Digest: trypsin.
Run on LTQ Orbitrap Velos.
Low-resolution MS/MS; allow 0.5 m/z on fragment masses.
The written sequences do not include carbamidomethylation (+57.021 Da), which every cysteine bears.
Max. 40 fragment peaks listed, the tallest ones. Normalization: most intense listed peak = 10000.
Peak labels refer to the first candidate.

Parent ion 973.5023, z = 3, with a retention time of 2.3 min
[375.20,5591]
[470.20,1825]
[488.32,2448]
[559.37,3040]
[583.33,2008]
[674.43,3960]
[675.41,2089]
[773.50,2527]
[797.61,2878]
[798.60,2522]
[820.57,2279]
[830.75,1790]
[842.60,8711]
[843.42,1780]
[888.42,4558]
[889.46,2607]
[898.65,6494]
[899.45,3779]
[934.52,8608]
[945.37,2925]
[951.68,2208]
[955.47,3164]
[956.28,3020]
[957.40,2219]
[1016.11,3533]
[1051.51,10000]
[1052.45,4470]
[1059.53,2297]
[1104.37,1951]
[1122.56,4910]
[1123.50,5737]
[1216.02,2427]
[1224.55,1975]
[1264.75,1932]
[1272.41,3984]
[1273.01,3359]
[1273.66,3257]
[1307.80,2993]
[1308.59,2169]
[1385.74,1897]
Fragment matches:
1051.51  y9+
842.60  b17++
934.52  b19++
1123.50  b22++
375.20  y3+
1122.56  y10+
888.42  y8+
1052.45  y9+ iso1
674.43  y6+
1016.11  b20++
1273.01  b25++
559.37  y5+
889.46  y8+ iso1
773.50  y7+
488.32  y4+
1216.02  b24++
675.41  y6+ iso1
583.33  b6-NH3+
470.20  b5-NH3+ or y4-H2O+
Rank 1: QATSVIN[+0.9840]GIEADVVTLALAYDVDAIAER
Assignment confidence: 85%
Competing matches: none of these 15%
Modified residues: deamidation on N7
Formula: C127H208N32O46
Calculated mass: 2917.4920 Da
Intensity explained: 59%
Observed mass: 2917.485 Da
Order taken from the database: Q1-A17, A26-R28